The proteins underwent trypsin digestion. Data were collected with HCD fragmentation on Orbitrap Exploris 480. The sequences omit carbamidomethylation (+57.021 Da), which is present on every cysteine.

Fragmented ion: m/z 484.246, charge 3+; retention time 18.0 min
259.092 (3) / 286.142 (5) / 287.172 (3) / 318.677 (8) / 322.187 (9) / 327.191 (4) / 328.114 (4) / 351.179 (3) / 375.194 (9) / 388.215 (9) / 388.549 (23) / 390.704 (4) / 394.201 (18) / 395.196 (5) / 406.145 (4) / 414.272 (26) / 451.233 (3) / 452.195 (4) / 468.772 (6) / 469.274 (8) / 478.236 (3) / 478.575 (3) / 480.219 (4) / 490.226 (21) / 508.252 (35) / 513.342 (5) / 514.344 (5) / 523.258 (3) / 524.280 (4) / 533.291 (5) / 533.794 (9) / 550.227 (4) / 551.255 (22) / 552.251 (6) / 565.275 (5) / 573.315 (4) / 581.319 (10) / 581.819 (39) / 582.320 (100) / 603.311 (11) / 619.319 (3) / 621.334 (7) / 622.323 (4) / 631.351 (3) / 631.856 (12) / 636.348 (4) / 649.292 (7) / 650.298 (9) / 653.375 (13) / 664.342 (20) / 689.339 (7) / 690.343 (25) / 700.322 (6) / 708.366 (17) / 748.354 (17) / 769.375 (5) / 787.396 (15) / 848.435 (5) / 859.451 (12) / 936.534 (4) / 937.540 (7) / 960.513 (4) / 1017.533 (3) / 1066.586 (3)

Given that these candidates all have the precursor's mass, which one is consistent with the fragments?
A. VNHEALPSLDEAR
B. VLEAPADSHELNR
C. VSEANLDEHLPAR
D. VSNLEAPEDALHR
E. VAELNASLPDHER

A = VNHEALPSLDEAR.

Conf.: almost certain
Peak annotations: 351.179 b3 | 375.194 y3 | 394.201 y7^2+ | 451.233 int HEAL | 478.575 parent-17^3+ | 480.219 b4 | 490.226 y4 | 551.255 b5 | 603.311 y5 | 619.319 y11^2+ | 636.348 a6 | 664.342 b6 | 690.343 y6 | 769.375 y7-18 | 787.396 y7 | 848.435 b8